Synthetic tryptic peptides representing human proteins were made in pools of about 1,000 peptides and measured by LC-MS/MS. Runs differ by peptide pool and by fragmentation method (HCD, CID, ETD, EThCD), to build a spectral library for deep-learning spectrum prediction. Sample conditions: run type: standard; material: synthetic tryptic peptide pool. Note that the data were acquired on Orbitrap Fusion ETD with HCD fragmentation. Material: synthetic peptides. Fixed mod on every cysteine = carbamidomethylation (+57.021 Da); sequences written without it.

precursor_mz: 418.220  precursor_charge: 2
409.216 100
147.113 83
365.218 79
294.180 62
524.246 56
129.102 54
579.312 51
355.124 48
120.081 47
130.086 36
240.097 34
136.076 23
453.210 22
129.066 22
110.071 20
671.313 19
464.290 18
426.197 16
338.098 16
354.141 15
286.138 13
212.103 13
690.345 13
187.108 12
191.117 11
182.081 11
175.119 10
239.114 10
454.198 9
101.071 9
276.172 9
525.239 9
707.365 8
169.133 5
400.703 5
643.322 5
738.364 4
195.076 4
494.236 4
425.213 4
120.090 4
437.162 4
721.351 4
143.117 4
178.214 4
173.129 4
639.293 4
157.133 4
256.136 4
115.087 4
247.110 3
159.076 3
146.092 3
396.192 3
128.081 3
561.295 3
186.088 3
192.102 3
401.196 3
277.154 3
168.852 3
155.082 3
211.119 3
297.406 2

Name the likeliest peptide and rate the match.
- QQDVAFK (prob. 0.99)

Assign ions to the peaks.
101.071 a1+
120.081 imm. F
129.102 y1-H2O+
130.086 y1-NH3+
147.113 y1+
239.114 b2-H2O+
240.097 b2-NH3+
276.172 y2-H2O+
277.154 y2-NH3+
286.138 int DVA
294.180 y2+
354.141 b3-H2O+
355.124 b3-NH3+
365.218 y3+
409.216 precursor-H2O++
453.210 b4-H2O+
464.290 y4+
524.246 b5-H2O+
579.312 y5+
671.313 b6-H2O+
690.345 y6-NH3+
707.365 y6+

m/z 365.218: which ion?
Ion: y3+. m/z: 365.218. Corresponds to the last 3 residues (AFK), charge 1+.

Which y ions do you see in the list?
y1, y2, y3, y4, y5 and y6.